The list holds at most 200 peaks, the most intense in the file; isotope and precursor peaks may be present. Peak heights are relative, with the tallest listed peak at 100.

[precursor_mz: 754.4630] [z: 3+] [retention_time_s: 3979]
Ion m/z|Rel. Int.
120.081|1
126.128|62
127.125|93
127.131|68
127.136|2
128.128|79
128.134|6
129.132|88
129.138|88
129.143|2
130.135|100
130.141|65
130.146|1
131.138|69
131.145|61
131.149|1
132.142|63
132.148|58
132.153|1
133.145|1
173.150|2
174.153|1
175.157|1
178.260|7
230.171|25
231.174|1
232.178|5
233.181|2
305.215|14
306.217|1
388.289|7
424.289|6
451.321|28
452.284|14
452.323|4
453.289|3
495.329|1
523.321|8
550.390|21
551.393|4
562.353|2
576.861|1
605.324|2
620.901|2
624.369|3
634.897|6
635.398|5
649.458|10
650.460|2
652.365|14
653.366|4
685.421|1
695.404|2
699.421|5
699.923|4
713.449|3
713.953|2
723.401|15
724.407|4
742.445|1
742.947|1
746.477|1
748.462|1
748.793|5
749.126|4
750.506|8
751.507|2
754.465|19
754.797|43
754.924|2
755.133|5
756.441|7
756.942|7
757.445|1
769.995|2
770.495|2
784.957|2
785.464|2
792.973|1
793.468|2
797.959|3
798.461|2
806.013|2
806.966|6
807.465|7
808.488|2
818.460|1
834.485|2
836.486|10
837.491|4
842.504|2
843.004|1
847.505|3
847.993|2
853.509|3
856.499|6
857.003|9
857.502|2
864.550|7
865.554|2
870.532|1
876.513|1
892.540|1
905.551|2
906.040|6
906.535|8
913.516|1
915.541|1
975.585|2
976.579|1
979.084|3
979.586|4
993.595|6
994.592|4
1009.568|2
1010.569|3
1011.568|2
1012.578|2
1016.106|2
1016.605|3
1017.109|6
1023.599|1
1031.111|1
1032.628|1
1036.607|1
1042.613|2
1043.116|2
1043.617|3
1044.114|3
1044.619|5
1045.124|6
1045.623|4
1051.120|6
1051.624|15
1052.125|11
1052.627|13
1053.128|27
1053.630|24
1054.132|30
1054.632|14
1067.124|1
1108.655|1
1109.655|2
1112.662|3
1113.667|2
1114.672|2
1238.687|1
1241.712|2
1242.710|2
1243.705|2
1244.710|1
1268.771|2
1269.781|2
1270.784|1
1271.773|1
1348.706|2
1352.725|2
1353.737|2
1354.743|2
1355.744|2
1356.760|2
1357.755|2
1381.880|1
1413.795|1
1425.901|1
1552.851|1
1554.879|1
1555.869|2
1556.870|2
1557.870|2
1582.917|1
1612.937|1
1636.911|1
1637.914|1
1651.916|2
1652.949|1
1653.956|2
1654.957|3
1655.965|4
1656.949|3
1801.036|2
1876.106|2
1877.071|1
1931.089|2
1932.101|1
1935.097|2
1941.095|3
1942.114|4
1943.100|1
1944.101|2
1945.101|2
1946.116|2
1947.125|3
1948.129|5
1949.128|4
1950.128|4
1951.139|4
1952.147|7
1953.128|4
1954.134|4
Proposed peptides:
* [+304.2071]-FAEALK[+304.2071]ENTVVK[+304.2071] [99%]
Modifications: a TMTpro tag on the N-terminus, a TMTpro tag on K6 and a TMTpro tag on K12; Monoisotopic mass: 2260.3613 Da; Precursor error: +2.6 ppm; Bonds covered: 11 of 11; From protein: Leiomodin-2 (Lmod2, Q3UHZ5); Location: 239-250; Measured neutral mass: 2260.367 Da; Residues the ladder does not order: none
Marked peaks: 120.081: imm(F), 126.128: tag reporter, 127.125: tag reporter, 127.131: tag reporter, 127.136: tag reporter, 128.128: tag reporter, 128.134: tag reporter, 129.132: tag reporter, 129.138: tag reporter, 129.143: tag reporter, 130.135: tag reporter, 130.141: tag reporter, 130.146: tag reporter, 131.138: tag reporter, 131.145: tag reporter, 131.149: tag reporter, 132.142: tag reporter, 132.148: tag reporter, 132.153: tag reporter, 133.145: tag reporter, 305.215: cleaved tag, 306.217: cleaved tag isotope, 424.289: a1, 451.321: y1, 452.284: b1, 452.323: y1 isotope, 453.289: b1 isotope, 495.329: a2, 523.321: b2, 550.390: y2, 551.393: y2 isotope, 562.353: int K[+304.2071]E, 624.369: a3, 634.897: b6++, 635.398: b6++ isotope, 649.458: y3, 650.460: y3 isotope, 652.365: b3, 653.366: b3 isotope, 695.404: a4, 699.421: b7++, 699.923: b7++ isotope, 713.449: y7++, 713.953: y7++ isotope, 723.401: b4, 724.407: b4 isotope, 746.477: int EALK[+304.2071], 748.462: p-H2O+++, 748.793: p-NH3+++, 749.126: p-NH3+++ isotope, 750.506: y4, 751.507: y4 isotope, 754.465: p+++, 754.797: p+++ isotope, 755.133: p+++ 2nd isotope, 756.441: b8++, 756.942: b8++ isotope, 757.445: b8++ 2nd isotope, 769.995: y8++, 770.495: y8++ isotope, 797.959: b9-H2O++, 798.461: b9-H2O++ isotope, 806.966: b9++, 807.465: b9++ isotope, 808.488: a5, 836.486: b5, 837.491: b5 isotope, 847.993: b10-NH3++, 856.499: b10++, 857.003: b10++ isotope, 857.502: b10++ 2nd isotope, 864.550: y5, 865.554: y5 isotope, 905.551: y11++, 906.040: b11++, 906.535: b11++ isotope, 975.585: y6-H2O, 993.595: y6, 994.592: y6 isotope, 1425.901: y7, 1612.937: b9

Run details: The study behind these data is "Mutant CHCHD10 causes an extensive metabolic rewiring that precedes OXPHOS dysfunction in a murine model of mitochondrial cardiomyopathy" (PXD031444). Organism of origin: Mus musculus. Sample details: material: heart. The peptides come from proteins digested with trypsin. Mass spectrometer Orbitrap Fusion Lumos, fragmentation HCD.